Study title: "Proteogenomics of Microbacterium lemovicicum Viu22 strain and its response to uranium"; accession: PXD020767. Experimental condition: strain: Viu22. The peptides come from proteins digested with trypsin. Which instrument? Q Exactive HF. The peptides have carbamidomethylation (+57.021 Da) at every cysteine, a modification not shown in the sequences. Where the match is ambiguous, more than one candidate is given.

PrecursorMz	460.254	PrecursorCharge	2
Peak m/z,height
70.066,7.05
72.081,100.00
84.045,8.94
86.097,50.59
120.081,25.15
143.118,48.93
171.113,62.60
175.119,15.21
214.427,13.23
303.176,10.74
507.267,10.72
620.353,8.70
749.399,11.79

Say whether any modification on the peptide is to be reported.
No.

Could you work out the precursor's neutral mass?
918.493 Da [(m/z − 1.00728) × 2].

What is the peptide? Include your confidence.
VAELGFGAR [99%]

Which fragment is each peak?
- immonium V, 72.081
- b2, 171.113
- immonium L/I, 86.097
- a2, 143.118
- immonium F, 120.081
- y1, 175.119
- y7, 749.399
- y3, 303.176
- y5, 507.267
- immonium E-H2O, 84.045
- y6, 620.353